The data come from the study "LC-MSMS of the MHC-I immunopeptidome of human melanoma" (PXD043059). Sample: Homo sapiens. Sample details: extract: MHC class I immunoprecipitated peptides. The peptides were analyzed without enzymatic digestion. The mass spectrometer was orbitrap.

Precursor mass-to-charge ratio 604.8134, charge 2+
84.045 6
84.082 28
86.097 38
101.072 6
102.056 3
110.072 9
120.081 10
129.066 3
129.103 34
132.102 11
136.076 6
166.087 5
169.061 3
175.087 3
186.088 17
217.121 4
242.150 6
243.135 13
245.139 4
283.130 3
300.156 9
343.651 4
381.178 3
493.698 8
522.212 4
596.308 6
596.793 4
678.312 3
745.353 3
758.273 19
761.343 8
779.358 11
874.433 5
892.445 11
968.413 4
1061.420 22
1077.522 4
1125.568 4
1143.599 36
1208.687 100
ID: KEYQETIGQI, 90%
Calculated mass: 1207.6085 Da
Mass error: +3.1 ppm
Source protein: Intermediate filament family orphan 2 (IFFO2, Q5TF58)
Residues: 429-438
Neutral mass: 1207.612 Da
Stretches of unproven order: K1-E5, G8-Q9
Ions assigned:
- imm L/I, 86.097
- imm K-17, 84.082
- y2-17, 243.135
- y1, 132.102
- b7, 892.445
- b6, 779.358
- y3-17, 300.156
- b6-18, 761.343
- imm E-18, 84.045
- imm Q, 101.072
- imm Y, 136.076
- y2-18, 242.150
- b7-18, 874.433
- b9, 1077.522
- b6-18(2+), 381.178
- imm E, 102.056
- b5, 678.312